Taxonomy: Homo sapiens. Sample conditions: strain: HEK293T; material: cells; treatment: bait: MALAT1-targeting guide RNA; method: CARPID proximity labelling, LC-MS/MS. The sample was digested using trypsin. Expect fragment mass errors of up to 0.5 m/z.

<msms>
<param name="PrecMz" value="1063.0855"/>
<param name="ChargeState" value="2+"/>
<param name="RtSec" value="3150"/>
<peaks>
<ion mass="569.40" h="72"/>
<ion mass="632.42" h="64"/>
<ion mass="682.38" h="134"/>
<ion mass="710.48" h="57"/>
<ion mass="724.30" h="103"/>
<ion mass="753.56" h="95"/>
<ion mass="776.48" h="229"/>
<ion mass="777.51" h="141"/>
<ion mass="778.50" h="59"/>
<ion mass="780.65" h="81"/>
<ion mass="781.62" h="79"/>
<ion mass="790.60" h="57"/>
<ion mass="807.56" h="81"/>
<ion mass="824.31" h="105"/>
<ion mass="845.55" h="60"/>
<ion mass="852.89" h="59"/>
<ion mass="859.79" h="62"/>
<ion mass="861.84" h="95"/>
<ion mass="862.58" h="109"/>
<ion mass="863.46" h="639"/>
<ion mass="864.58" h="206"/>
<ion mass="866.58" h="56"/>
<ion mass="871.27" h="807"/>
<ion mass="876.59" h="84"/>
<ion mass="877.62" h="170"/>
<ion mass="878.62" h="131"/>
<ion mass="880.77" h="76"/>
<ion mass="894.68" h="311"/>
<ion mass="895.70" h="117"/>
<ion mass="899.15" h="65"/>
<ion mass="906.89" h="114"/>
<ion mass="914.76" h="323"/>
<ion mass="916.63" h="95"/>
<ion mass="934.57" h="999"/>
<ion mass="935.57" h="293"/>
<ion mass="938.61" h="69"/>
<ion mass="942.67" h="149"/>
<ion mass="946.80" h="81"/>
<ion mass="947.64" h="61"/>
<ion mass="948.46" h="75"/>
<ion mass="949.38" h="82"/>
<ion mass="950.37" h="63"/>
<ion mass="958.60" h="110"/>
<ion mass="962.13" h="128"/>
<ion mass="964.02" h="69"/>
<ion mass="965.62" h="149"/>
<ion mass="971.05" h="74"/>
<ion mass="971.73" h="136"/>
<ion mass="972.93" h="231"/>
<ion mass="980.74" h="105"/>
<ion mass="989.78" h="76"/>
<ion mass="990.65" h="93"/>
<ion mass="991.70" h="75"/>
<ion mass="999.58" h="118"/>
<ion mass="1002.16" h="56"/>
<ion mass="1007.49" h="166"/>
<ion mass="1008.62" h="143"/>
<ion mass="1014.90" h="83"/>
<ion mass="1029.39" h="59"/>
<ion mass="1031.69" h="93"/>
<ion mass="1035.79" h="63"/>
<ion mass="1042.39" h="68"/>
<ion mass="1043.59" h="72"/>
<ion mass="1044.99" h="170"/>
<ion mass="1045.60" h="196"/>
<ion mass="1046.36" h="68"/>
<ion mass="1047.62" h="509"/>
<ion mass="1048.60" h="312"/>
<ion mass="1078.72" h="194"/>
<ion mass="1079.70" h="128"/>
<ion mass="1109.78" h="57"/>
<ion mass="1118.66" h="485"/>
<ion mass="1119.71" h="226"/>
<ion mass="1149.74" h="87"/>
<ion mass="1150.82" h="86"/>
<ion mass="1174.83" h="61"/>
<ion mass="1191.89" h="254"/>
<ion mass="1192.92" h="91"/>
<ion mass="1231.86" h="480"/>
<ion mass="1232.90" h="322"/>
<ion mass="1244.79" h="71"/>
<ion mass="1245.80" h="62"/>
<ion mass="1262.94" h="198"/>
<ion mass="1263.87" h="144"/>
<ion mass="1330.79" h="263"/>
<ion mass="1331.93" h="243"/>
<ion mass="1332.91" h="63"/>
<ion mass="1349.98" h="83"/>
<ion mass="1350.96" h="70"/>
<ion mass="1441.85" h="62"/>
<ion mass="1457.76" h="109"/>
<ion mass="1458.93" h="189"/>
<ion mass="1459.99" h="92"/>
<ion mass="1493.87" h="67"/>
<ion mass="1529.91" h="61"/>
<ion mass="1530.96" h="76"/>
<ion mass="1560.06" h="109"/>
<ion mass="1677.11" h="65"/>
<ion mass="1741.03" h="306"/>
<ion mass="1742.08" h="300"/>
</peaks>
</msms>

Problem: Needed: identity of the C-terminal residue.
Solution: Tyrosine, Y.

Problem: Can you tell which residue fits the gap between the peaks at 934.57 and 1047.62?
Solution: A gap of 113.05 fits leucine or isoleucine (L/I), residue mass 113.08.

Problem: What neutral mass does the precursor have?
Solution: 2124.156 Da; that is (m/z − 1.00728) times 2.

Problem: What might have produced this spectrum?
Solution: LALSPNAQVLALASGSSIHLY (confidence 99%)

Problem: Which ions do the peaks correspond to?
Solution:
y(5) 632.42
y(7) 776.48
y(8)-H2O 845.55
y(8) 863.46
y(8) isotope 864.58
a(9) 866.58
y(17) 2+ 871.27
b(9)-H2O 876.59
b(9)-NH3 877.62
b(9) 894.68
b(9) isotope 895.70
y(18) 2+ 914.76
y(9) 934.57
y(9) isotope 935.57
y(19) 2+ 971.05
b(10)-H2O 989.78
b(10)-NH3 990.65
b(10)-NH3 isotope 991.70
y(10) 1047.62
y(10) isotope 1048.60
b(11) 1078.72
b(11) isotope 1079.70
y(11) 1118.66
y(11) isotope 1119.71
b(12)-NH3 1174.83
b(12) 1191.89
b(12) isotope 1192.92
y(12) 1231.86
y(12) isotope 1232.90
b(13)-H2O 1244.79
b(13) 1262.94
b(13) isotope 1263.87
y(13) 1330.79
y(13) isotope 1331.93
b(14) 1349.98
b(14) isotope 1350.96
y(14)-NH3 1441.85
y(14) 1458.93
y(14) isotope 1459.99
b(16) 1493.87
y(15) 1529.91
b(18)-NH3 1677.11
y(17) 1741.03
y(17) isotope 1742.08